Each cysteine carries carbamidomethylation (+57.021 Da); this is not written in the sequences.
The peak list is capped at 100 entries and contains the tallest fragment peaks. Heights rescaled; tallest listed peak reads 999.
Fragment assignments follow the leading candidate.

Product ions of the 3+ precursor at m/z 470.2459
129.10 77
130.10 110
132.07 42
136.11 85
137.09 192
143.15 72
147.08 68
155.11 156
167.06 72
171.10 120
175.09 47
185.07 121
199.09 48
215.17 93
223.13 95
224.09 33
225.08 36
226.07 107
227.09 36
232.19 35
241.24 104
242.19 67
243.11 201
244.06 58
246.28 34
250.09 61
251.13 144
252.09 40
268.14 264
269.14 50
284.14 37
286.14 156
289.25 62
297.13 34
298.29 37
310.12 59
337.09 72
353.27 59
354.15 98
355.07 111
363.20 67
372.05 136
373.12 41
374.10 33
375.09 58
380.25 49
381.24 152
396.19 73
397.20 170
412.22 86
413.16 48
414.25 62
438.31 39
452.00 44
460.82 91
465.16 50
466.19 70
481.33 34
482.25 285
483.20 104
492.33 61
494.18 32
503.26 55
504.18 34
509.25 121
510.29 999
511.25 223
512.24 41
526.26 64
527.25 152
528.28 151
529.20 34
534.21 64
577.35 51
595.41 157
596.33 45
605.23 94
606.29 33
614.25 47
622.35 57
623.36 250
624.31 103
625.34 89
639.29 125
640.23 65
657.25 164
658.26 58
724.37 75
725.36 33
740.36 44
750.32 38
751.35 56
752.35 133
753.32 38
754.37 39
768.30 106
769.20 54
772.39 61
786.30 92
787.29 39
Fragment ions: 510.29 [b(4)], 482.25 [a(4)], 268.14 [b(2)], 623.36 [b(5)], 137.09 [y(1)-H2O], 397.20 [y(3)-NH3], 657.25 [y(5)], 286.14 [y(2)], 155.11 [y(1)], 381.24 [b(3)], 528.28 [y(4)], 251.13 [b(2)-NH3], 752.35 [b(6)], 639.29 [y(5)-H2O], 624.31 [b(5) M+1], 786.30 [y(6)], 363.20 [b(3)-H2O], 414.25 [y(3)], 250.09 [b(2)-H2O], 353.27 [a(3)], 658.26 [y(5) M+1], 787.29 [y(6) M+1], 753.32 [b(6) M+1], 529.20 [y(4) M+1]
Proposed sequence: TR[Label:13C(6)15N(4)]LELEENQMK[Label:13C(6)15N(2)]
Conf.: high
Modifications: a heavy SILAC label on R2 and a heavy SILAC label on K11
Chemical formula: C45[13C]12H99N11[15N]6O21S
Monoisotopic mass: 1407.7147 Da
Precursor mass error: +0.8 ppm
Share of listed intensity explained: 43%
Bond coverage: 9 of 10
Source protein: ATP-binding cassette sub-family F member 2 (ABCF2, Q9UG63)
Residues: 316-326
Taxon: Homo sapiens

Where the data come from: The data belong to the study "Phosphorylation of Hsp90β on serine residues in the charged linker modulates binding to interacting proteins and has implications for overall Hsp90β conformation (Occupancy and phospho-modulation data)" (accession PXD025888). Taxonomy: Homo sapiens. Hsp90β immunopurified, SDS-PAGE, trypsin/LysC digestion, SILAC heavy reference mixed 1:1; or miST digestion with TiO2 phosphopeptide enrichment. Orbitrap Fusion, nanoLC C18, PRM or DDA. These spectra were measured on Orbitrap Fusion. The fragment scans are low resolution (about ±0.5 m/z).